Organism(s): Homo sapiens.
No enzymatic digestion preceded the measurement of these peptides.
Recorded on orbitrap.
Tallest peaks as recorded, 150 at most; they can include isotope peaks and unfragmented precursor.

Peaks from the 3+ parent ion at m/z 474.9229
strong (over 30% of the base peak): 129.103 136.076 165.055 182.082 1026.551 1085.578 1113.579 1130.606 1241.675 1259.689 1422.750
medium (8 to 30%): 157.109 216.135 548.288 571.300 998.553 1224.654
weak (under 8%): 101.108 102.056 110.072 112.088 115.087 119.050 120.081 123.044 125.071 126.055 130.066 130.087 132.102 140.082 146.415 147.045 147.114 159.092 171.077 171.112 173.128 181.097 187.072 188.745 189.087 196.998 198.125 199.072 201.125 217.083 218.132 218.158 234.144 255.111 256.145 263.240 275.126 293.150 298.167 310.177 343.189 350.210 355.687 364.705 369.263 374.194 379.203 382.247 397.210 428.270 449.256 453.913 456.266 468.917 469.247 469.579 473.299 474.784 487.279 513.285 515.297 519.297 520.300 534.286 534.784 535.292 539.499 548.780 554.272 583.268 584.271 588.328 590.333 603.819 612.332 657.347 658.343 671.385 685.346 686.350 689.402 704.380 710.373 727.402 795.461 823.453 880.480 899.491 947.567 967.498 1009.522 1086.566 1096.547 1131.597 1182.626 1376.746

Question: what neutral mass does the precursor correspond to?
The neutral mass is 1421.747 Da, from (m/z − 1.00728) × 3.

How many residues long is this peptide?
It contains 11 residues.

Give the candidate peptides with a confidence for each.
RWLDRLGESKY
Reliability: 99%
Runners-up: none close

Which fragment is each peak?
101.11 → imm. K
102.06 → imm. E
112.09 → imm. R-NH3
136.08 → imm. Y
159.09 → imm. W
171.11 → internal LG
182.08 → y1
187.07 → internal GE
189.09 → internal ES-CO
198.13 → internal SK-H2O
199.07 → internal ES-H2O
216.14 → internal SK
217.08 → internal ES
293.15 → y2-NH3
310.18 → y2
343.19 → b2
355.69 → b5-NH3++
379.20 → y3-H2O
397.21 → y3
449.26 → b7++
468.92 → precursor-H2O+++
469.25 → precursor-NH3+++
469.58 → precursor-NH3+++ M+1
548.29 → b9-H2O++
548.78 → b9-NH3++
554.27 → b4-NH3
571.30 → b4
583.27 → y5
584.27 → y5 M+1
612.33 → b10-H2O++
710.37 → b5-NH3
727.40 → b5
823.45 → b6-NH3
880.48 → b7-NH3
998.55 → a8
1009.52 → b8-NH3
1026.55 → b8
1096.55 → b9-NH3
1113.58 → b9
1224.65 → b10-NH3
1241.68 → b10
1422.75 → precursor

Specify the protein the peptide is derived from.
Methionine aminopeptidase 2 (METAP2, P50579), residues 418 to 428.

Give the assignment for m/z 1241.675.
The signal at m/z 1241.675 corresponds to b10, namely the first 10 residues (RWLDRLGESK), charge 1+.